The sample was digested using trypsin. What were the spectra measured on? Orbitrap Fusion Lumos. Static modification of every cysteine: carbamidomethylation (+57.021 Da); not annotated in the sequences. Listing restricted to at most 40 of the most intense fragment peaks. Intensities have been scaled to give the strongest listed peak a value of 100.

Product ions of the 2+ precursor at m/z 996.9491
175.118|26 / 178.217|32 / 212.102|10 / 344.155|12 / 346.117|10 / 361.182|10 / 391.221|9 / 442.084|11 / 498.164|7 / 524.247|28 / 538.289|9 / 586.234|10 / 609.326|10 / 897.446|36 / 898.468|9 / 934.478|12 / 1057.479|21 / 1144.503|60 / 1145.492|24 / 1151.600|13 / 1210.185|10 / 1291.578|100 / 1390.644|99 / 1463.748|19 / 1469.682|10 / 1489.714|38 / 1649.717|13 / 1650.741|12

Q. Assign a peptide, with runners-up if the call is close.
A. GTANCVVFSCPLYSFDR (confidence 0.99)

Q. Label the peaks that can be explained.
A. y1 = 175.12; b3-H2O = 212.10; b4 = 344.16; int(ANC) = 346.12; y4 = 524.25; b6-NH3 = 586.23; y7 = 897.45; y8 = 1057.48; y9 = 1144.50; y10 = 1291.58; y11 = 1390.64; y12 = 1489.71

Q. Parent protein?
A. Integrin alpha-7 (ITGA7, Q13683), residues 997 to 1013.

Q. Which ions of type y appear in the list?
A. y1, y4, y7, y8, y9, y10, y11 and y12.

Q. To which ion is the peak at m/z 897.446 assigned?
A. m/z 897.446 corresponds to y7, i.e. the last 7 residues (PLYSFDR), charge 1+.